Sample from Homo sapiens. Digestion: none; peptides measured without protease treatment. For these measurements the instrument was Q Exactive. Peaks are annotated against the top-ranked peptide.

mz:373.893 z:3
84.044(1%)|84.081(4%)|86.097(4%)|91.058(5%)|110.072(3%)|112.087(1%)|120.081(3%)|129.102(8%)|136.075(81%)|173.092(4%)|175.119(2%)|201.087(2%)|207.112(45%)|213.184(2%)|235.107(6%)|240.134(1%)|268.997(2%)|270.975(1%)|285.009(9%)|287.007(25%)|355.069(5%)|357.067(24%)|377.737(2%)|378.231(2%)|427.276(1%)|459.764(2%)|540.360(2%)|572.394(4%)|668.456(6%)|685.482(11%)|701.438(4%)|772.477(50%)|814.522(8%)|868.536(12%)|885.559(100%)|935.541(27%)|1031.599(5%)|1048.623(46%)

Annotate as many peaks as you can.
885.559 y7, 136.075 Imm-Y, 1048.623 y8, 207.112 a2, 868.536 y7-NH3, 685.482 y5, 814.522 y6, 668.456 y5-NH3, 235.107 b2, 1031.599 y8-NH3, 86.097 Imm-L/I, 84.081 Imm-K-NH3, 173.092 int. AE-CO, 540.360 y4-NH3, 201.087 int. AE, 427.276 y3-NH3, 84.044 Imm-E-H2O, 112.087 Imm-R-NH3

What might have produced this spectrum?
AYAEKLRRL, 99%